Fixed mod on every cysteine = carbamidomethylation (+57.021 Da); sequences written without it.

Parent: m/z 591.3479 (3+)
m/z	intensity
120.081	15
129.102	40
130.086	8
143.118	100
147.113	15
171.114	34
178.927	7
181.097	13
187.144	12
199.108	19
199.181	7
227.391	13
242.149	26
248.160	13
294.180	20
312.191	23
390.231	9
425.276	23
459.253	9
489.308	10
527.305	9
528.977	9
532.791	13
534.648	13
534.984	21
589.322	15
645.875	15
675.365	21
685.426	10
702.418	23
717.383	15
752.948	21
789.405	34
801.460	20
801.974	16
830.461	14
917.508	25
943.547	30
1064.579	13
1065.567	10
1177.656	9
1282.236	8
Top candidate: GIPTLLLFKNGEVAATK [almost certain, 99%]
PTMs: none
Formula: C82H138N20O23
Theoretical neutral mass: 1771.0244 Da
Explained intensity: 81%
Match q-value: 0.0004
Protein: Thioredoxin 1 (trxA, P0AA27)
Measured neutral mass: 1771.022 Da
Residues the ladder does not order: G1-I2, G11-E12
Explained peaks:
120.081	imm. F
129.102	y1-H2O+
130.086	y1-NH3+
143.118	a2+
147.113	y1+
171.114	b2+
181.097	int(PT-H2O)
199.108	int(PT)
242.149	int(VAA)
248.160	y2+
294.180	int(IPT-H2O)
312.191	int(IPT)
390.231	y4+
425.276	int(IPTL)
459.253	y9++
489.308	y5+
532.791	y10++
534.648	y15+++
534.984	y15+++ 13C
589.322	y11++
645.875	y12++
675.365	y7+
685.426	int(PTLLLF)
702.418	y13++
752.948	y14++
789.405	y8+
801.460	y15++
917.508	y9+
1064.579	y10+
1177.656	y11+

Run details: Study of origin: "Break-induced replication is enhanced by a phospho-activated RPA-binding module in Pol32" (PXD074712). Species in the dataset: Escherichia coli and Saccharomyces cerevisiae. Conditions of this sample: material: recombinant Trx-Pol32 RBM (aa 248-264) fusion protein expressed in E. coli; treatment: in vitro kinase reaction with TAP-tagged Cdc5. The proteins underwent trypsin digestion. Fragmentation by HCD; spectra measured on Orbitrap Exploris 480.